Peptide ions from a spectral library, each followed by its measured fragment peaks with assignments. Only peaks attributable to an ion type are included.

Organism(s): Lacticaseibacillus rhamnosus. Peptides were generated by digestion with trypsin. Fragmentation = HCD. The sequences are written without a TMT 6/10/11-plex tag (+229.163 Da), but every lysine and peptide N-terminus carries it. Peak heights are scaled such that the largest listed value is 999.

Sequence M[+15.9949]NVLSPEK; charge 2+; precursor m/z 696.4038
230.170|76 whole tag,
376.276|48 y1,
377.206|14 b1,
427.251|19 b2-CH4SO,
491.247|17 b2,
526.318|33 b3-CH4SO,
590.317|17 b3,
602.372|80 y3,
639.401|26 b4-CH4SO,
664.403|999 p-CH4SO++,
687.894|12 p-NH3++,
689.402|69 y4,
703.408|13 b4,
726.432|32 b5-CH4SO,
790.437|15 b5,
802.489|50 y5,
952.532|20 b7-CH4SO,
1015.600|17 y7
Confidence: 99%

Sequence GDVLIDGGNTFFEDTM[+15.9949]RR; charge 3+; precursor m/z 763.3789
112.087|56 imm R-NH3,
120.081|119 imm F,
175.119|142 y1,
230.170|103 whole tag,
258.156|209 y4-CH4SO++,
290.155|115 y4++,
402.219|136 b2,
501.287|115 b3,
614.370|233 b4,
691.827|238 y12-CH4SO++,
723.827|87 y12++,
724.327|99 y12++ iso1,
727.453|163 b5,
742.045|999 p-CH4SO+++,
757.703|47 p-NH3+++,
759.373|43 y6-CH4SO,
842.482|238 b6,
899.510|44 b7,
953.411|63 y7-NH3,
956.525|81 b8,
1057.502|43 b17++
Confidence: 99%

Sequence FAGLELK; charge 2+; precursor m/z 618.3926
230.170|999 whole tag,
349.244|217 a1,
376.275|500 y1,
377.239|472 b1,
420.281|124 a2,
448.276|335 b2,
489.359|349 y2,
505.298|236 b3,
609.389|91 p-H2O++,
731.487|89 y4,
747.424|459 b5,
788.510|478 y5,
859.544|459 y6
Confidence: 95%

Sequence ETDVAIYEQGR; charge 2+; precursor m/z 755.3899
136.075|165 imm Y,
175.119|238 y1,
230.170|999 whole tag,
359.213|143 b1,
360.199|449 y3,
575.288|567 b3,
674.359|274 b4,
745.392|639 b5,
836.426|183 y7,
858.474|456 b6,
935.496|398 y8,
1021.539|218 b7,
1150.582|251 b8,
1151.572|324 y10
Confidence: 99%